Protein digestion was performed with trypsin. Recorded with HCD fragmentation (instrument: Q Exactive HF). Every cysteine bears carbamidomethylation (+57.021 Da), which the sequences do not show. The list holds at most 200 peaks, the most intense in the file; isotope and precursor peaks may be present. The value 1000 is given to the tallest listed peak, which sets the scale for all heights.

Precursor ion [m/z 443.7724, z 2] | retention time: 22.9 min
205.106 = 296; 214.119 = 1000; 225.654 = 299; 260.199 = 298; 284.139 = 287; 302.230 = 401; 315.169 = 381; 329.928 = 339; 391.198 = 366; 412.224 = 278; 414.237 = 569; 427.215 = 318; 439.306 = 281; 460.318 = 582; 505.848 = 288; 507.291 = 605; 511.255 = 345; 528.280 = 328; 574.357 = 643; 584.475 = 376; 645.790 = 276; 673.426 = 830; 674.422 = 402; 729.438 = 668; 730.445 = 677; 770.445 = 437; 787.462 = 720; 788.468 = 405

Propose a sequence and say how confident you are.
VNVNK(lac)IK 90%

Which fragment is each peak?
214.119 is b2; 673.426 is y5; 787.462 is y6; 574.357 is y4; 460.318 is y3; 414.237 is int VNK(lac); 770.445 is y6-NH3; 788.468 is y6 iso1; 528.280 is int NVNK(lac); 260.199 is y2

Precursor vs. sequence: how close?
Compared with the calculated m/z (443.7715), the error amounts to +2.1 ppm.

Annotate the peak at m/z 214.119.
The peak at m/z 214.119 comes from b2, that is, the first 2 residues (VN), charge 1+.

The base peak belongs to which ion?
You are looking at b2 at m/z 214.119, which corresponds to the first 2 residues (VN), charge 1+.

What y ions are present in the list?
y2, y3, y4, y5 and y6.